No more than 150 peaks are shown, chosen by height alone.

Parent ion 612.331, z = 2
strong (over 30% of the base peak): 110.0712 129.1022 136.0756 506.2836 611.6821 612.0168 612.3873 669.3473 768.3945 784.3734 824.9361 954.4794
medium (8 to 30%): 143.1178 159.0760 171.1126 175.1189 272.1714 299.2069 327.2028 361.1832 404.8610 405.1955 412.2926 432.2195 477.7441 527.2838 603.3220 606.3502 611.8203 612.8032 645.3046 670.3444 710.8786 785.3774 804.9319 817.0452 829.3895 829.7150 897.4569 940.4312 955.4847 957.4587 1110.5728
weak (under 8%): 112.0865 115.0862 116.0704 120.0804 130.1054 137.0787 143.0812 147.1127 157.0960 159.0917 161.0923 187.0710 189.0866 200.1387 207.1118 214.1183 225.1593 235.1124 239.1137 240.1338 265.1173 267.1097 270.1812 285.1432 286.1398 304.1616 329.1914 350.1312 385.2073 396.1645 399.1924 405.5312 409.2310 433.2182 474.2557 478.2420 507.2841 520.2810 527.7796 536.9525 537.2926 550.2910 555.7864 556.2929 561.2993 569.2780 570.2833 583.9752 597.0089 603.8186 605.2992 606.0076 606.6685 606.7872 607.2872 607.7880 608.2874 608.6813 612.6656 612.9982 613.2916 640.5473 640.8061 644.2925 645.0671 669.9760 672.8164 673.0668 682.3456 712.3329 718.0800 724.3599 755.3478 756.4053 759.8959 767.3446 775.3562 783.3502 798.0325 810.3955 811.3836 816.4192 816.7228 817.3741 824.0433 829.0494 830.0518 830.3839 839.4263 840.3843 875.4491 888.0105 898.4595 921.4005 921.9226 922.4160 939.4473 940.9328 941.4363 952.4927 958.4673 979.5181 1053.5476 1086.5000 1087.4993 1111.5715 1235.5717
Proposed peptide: LGVGIDYPHPR (99%)
Modified residues: none
Chemical formula: C56H86N16O15
Calculated mass: 1222.6459 Da
Share of listed intensity explained: 42%
Cleavages seen: 10 of 10
Source protein: Type III pantothenate kinase (coaX, B2UQS1)
Location: 82-92
Protein's organism: Akkermansia muciniphila
Residues whose order the peaks leave open: none
Fragment annotation: 110.07 = Imm-H, 112.09 = Imm-R-NH3, 129.10 = int. GV-CO, 130.11 = int. GV-CO isotope, 136.08 = Imm-Y, 137.08 = Imm-Y isotope, 143.12 = a2, 157.10 = int. GV, 171.11 = b2, 175.12 = y1, 214.12 = int. GVG, 270.18 = b3, 272.17 = y2, 286.14 = int. GID, 299.21 = a4, 327.20 = b4, 385.21 = int. VGID, 409.23 = y3, 477.74 = y8 2+, 478.24 = y8 2+ isotope, 506.28 = y4, 507.28 = y4 isotope, 555.79 = y10 2+, 556.29 = y10 2+ isotope, 603.32 = precursor-H2O 2+, 603.82 = precursor-H2O 2+ isotope, 669.35 = y5, 670.34 = y5 isotope, 767.34 = y6-NH3, 784.37 = y6, 785.38 = y6 isotope, 897.46 = y7, 898.46 = y7 isotope, 952.49 = b9, 954.48 = y8, 955.48 = y8 isotope, 1053.55 = y9, 1110.57 = y10, 1111.57 = y10 isotope

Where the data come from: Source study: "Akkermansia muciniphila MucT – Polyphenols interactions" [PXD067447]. The biological source of the sample is Akkermansia muciniphila ATCC BAA-835. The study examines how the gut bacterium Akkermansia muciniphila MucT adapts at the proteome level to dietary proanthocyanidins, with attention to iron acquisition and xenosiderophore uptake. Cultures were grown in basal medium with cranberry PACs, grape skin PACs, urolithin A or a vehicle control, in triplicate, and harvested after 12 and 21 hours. Sample conditions: strain: MucT (ATCC BAA-835); material: cells; medium: basal medium; treatment: vehicle control; time: 12 h. Proteins were cut into peptides with trypsin. Run on Orbitrap Exploris 480, fragmented with HCD.